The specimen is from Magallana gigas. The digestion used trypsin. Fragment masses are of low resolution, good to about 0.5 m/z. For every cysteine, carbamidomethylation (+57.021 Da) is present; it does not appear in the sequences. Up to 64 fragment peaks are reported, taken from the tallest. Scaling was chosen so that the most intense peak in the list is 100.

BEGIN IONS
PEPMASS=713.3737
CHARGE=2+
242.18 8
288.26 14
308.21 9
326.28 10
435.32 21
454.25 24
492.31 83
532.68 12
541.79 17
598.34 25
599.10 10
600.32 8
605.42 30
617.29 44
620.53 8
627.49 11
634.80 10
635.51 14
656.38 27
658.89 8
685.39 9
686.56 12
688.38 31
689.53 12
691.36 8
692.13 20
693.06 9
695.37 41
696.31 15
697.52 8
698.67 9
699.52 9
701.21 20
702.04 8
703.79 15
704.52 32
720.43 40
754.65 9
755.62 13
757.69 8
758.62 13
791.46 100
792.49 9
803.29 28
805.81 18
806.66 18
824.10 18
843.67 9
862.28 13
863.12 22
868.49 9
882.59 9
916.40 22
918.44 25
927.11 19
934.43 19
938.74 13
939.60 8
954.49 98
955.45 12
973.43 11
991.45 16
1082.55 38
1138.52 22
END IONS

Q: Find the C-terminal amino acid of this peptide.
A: Arginine (R).

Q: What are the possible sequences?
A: ETIQYADIGFLR (almost certain)

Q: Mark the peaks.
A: 288.26 [y(2)], 435.32 [y(3)], 492.31 [y(4)], 605.42 [y(5)], 720.43 [y(6)], 791.46 [y(7)], 954.49 [y(8)], 1082.55 [y(9)], 541.79 [y(9)(2+)], 598.34 [y(10)(2+)], 934.43 [b(8)], 991.45 [b(9)], 1138.52 [b(10)], 326.28 [b(3)-H2O], 454.25 [b(4)-H2O], 617.29 [b(5)-H2O], 688.38 [b(6)-H2O], 803.29 [b(7)-H2O], 916.40 [b(8)-H2O], 973.43 [b(9)-H2O], 704.52 [precursor-H2O(2+)], 689.53 [b(6)-H2O+i], 792.49 [y(7)+i], 955.45 [y(8)+i]

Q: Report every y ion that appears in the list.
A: y2, y3, y4, y5, y6, y7, y8, y9 and y10.

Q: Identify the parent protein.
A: Ankyrin-1 (CGI_10012020, K1PQ35), residues 330 to 341 (not unique: other genes encoding it, 5).